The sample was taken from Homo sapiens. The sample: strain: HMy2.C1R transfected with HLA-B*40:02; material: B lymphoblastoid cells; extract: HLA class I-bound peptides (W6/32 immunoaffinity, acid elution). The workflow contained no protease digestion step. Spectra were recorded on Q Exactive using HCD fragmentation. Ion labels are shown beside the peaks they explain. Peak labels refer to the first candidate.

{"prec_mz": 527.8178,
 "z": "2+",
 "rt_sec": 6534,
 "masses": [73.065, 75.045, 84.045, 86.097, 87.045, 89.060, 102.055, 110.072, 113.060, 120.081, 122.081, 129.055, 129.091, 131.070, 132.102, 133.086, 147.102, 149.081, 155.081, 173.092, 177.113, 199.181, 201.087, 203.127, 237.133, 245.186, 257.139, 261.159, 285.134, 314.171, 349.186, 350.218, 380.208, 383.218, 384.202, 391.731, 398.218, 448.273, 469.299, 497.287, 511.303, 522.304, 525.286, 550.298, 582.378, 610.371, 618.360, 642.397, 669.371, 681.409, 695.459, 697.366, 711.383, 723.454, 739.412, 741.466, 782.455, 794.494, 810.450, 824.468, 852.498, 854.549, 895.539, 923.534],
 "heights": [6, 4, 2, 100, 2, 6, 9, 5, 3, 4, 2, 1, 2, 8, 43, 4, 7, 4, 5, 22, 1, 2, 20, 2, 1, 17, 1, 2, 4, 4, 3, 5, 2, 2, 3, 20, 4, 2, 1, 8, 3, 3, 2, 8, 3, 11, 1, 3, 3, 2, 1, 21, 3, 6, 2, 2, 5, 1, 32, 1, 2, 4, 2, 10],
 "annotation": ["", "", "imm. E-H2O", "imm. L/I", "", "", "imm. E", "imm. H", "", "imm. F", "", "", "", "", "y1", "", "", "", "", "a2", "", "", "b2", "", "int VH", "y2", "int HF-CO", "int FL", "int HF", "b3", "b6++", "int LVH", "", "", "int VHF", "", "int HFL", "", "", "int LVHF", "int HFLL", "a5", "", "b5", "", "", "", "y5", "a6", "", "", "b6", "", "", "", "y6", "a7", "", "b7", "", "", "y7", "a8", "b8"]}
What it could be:
* AELVHFLLL (confidence 99%)
Molecular formula: C52H83N11O12 | Calculated mass: 1053.6223 Da | Precursor mass error: -1.2 ppm | Intensity explained: 74% | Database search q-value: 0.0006 | Neutral mass: 1053.621 Da | Stretches of unproven order: A1-E2